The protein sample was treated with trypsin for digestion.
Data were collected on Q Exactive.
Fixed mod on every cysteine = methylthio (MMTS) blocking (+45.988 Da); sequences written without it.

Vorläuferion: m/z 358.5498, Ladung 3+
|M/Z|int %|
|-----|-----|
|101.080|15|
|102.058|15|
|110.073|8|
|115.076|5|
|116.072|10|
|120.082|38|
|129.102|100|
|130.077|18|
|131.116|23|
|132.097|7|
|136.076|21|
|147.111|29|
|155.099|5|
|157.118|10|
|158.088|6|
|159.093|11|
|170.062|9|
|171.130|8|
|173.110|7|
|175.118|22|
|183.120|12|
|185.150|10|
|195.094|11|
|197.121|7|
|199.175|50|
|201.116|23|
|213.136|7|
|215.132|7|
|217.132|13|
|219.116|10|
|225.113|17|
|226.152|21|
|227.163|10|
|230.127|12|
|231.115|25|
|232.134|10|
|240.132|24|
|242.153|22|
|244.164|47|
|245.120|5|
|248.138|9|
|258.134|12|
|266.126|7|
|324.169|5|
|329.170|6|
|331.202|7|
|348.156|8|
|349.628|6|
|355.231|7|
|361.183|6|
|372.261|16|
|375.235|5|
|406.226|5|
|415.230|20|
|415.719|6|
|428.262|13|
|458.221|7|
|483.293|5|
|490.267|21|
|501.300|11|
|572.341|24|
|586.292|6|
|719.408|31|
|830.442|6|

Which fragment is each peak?
147.111,y1 +K
244.164,y2 +P
372.261,y3 +K
501.300,y4 +E
572.341,y5 +A
719.408,y6 +F
355.231,b3 +IIQ
129.102,y1-H2O
226.152,y2-H2O
483.293,y4-H2O
242.153,y4-H2O 2+
830.442,y7-NH3
415.230,y7-H2O 2+
415.719,y7-NH3 2+
348.156,internal FAE
120.082,imm(F)

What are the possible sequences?
IIQFAEKPK (confidence 0.99)

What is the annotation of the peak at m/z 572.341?
m/z 572.341 is y5: the last 5 residues (AEKPK), charge 1+.

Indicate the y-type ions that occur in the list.
y1, y2, y3, y4, y5 and y6.

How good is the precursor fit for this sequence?
Theory gives m/z 358.5500; the error is then -0.5 ppm.